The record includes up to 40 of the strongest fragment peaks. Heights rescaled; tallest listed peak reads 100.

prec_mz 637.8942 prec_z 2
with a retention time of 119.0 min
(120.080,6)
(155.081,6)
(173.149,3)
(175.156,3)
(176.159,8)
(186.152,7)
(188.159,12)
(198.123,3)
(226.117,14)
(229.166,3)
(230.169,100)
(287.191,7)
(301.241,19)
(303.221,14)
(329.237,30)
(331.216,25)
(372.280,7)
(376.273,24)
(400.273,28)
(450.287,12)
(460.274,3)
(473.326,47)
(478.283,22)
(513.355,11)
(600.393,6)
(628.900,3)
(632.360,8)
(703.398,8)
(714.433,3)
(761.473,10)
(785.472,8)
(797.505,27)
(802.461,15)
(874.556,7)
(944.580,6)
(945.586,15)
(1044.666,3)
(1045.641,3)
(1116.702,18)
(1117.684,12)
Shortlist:
#1 [TMT6plex]-TFPGAVPK[TMT6plex] (99%)
Modifications: a TMT 6/10/11-plex tag on the N-terminus and a TMT 6/10/11-plex tag on K8
Matched intensity: 57%
Protein match: Lysosome-associated membrane glycoprotein 2 (Lamp2, P17046)
Neutral mass: 1273.774 Da
Residues the ladder does not order: P3-G4
Peaks accounted for:
230.169: tag ion
473.326: y2
797.505: y6
331.216: b1
376.273: y1
478.283: b2
802.461: b6
303.221: a1
226.117: internal PGA
450.287: a2
703.398: b5
632.360: b4
120.080: Imm-F
460.274: b2-18

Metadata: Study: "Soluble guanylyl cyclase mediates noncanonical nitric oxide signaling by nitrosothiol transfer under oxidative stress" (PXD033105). The study covers Mus musculus and Rattus norvegicus. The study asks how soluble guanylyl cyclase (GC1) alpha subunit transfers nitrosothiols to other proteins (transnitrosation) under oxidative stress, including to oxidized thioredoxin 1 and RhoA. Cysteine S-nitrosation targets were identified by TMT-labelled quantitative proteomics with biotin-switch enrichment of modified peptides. The proteins underwent trypsin digestion. MS used: Q Exactive HF.